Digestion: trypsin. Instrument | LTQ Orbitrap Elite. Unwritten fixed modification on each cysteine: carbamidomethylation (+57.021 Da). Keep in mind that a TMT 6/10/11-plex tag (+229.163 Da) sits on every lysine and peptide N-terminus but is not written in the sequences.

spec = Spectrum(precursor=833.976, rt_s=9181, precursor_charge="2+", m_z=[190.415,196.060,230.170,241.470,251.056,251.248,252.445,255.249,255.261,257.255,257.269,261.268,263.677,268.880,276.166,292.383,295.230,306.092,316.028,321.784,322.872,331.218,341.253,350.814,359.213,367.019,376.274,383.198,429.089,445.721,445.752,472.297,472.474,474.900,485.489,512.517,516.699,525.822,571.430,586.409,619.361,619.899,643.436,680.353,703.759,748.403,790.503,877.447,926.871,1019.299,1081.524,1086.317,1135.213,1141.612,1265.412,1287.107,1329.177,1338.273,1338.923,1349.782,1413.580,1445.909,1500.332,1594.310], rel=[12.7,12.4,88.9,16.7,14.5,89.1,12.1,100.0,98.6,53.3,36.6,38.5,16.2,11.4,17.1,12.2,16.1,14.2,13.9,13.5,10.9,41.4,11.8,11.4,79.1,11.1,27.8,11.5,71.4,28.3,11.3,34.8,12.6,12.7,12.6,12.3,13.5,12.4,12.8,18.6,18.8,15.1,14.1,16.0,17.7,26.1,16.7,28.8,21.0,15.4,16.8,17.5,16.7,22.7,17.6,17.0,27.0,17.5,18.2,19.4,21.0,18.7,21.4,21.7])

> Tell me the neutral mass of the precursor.
Mass (neutral) 1665.937 Da, computed as (m/z − 1.00728) × 2.

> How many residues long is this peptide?
Length: 10 residues.

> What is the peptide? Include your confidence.
* ELFEEFGPIK: firm

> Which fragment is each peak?
m/z 376.274: y(1)
m/z 586.409: y(3)
m/z 643.436: y(4)
m/z 790.503: y(5)
m/z 359.213: b(1)
m/z 472.297: b(2)
m/z 619.361: b(3)
m/z 748.403: b(4)
m/z 877.447: b(5)
m/z 1081.524: b(7)
m/z 331.218: a(1)
m/z 230.170: intact tag

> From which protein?
RRM domain-containing protein (A0A3Q2CLM0), residues 117 to 126.

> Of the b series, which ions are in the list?
b1, b2, b3, b4, b5 and b7.

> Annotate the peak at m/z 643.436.
The m/z 643.436 peak is y(4), meaning the last 4 residues (GPIK), charge 1+.